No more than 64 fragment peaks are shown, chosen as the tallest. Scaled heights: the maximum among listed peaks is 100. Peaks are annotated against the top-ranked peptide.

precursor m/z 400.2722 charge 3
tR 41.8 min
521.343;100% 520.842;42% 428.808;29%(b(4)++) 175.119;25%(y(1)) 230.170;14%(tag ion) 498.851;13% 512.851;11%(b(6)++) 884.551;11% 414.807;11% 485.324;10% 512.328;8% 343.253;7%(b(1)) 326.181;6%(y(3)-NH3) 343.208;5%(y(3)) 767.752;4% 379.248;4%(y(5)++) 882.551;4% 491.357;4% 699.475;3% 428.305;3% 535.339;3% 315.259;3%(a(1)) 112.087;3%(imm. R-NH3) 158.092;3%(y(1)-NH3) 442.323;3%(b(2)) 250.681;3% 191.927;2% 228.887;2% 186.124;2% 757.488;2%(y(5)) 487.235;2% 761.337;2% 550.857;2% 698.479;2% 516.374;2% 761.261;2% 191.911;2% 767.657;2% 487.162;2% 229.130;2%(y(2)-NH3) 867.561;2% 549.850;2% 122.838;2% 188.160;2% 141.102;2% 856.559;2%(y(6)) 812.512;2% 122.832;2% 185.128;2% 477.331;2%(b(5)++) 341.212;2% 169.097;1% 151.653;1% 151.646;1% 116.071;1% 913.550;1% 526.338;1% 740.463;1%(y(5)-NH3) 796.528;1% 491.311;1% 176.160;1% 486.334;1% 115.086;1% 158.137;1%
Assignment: (tmt)-LVGK(tmt)PAR
ID confidence: confident, 99%
Modified residues: a TMT 6/10/11-plex tag on the N-terminus and a TMT 6/10/11-plex tag on K4; Molecular formula: C49[13C]8H101N13[15N]2O12; Calculated monoisotopic mass: 1197.7963 Da; Error: -1.3 ppm; Share of listed intensity explained: 31%; Bond coverage: 5 of 6; Order not shown by the fragments: G3-K4

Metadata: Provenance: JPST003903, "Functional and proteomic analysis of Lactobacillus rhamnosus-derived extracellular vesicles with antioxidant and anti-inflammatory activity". The material is from Lacticaseibacillus rhamnosus. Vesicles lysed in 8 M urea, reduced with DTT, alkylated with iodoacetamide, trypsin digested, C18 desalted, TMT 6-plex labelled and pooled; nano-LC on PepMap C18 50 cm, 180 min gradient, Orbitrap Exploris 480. Recorded for this sample: strain: BS-Pro-8 (KCTC 15876BP); material: bacterial vesicles (extracellular vesicles and cell-derived vesicles, pooled); method: TMT 6-plex, nano-LC C18, Orbitrap Exploris 480; tmt channels: extracellular vesicles and cell-derived vesicles. Digestion was done with trypsin. Fragmentation by HCD.